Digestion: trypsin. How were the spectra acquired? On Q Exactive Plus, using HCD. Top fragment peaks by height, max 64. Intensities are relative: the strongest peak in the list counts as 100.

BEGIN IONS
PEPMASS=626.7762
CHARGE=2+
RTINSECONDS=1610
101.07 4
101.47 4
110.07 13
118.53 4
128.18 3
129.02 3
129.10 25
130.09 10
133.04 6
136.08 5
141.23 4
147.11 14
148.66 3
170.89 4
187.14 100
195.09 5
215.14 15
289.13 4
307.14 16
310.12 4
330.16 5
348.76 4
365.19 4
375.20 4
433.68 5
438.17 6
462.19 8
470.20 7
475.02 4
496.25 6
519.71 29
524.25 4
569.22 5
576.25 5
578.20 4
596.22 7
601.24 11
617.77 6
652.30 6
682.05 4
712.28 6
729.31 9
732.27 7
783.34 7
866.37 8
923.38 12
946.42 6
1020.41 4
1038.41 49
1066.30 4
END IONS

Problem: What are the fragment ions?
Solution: 147.11 is y1 +K, 307.14 is y2 +C(+57.02), 470.20 is y3 +Y, 601.24 is y4 +M, 729.31 is y5 +Q, 866.37 is y6 +H, 433.68 is y6^2+, 923.38 is y7 +G, 462.19 is y7^2+, 1038.41 is y8 +D, 519.71 is y8^2+, 576.25 is y9^2+ +I, 215.14 is b2 +TI, 330.16 is b3 +D, 524.25 is b5 +GH, 652.30 is b6 +Q, 783.34 is b7 +M, 946.42 is b8 +Y, 129.10 is y1-H2O, 130.09 is y1-NH3, 289.13 is y2-H2O, 712.28 is y5-NH3, 1020.41 is y8-H2O, 187.14 is a2, 496.25 is a5, 617.77 is parent-H2O^2+, 195.09 is internal-GH, 310.12 is internal-DGH, 438.17 is internal-DGHQ, 101.07 is Q immonium, 110.07 is H immonium, 133.04 is C(cam) immonium, 136.08 is Y immonium

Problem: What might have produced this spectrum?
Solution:
#1 TIDGHQMYC(+57.02)K (0.99)

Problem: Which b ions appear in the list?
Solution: b2, b3, b5, b6, b7 and b8.